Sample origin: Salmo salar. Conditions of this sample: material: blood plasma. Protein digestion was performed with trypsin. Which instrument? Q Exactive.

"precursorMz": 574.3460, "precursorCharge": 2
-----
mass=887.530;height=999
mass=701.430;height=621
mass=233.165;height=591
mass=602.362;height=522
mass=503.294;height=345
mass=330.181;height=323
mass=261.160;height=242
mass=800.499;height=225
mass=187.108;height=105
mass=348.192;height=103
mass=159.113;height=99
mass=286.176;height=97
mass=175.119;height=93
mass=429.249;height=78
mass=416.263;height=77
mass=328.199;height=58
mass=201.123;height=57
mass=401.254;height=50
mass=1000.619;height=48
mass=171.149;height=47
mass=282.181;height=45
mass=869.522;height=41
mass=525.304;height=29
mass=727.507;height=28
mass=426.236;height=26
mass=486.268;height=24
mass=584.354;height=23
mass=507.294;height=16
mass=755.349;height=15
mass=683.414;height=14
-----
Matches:
#1 FLSVVVSALGR 0.99
Modified residues: none
Calculated mass: 1146.6761 Da
Precursor mass error: +1.2 ppm
Intensity explained: 95%
Backbone bonds with an ion: 8 of 10
Peaks accounted for: y1 +R = 175.119, y4 +ALG = 416.263, y5 +S = 503.294, y6 +V = 602.362, y7 +V = 701.430, y8 +V = 800.499, y9 +S = 887.530, y10 +L = 1000.619, b2 +FL = 261.160, b3 +S = 348.192, y3-NH3 = 328.199, y5-NH3 = 486.268, y6-H2O = 584.354, y7-H2O = 683.414, y9-H2O = 869.522, b3-H2O = 330.181, b4-H2O = 429.249, a2 = 233.165, SV-CO internal = 159.113, SV internal = 187.108, LS internal = 201.123, SVV internal = 286.176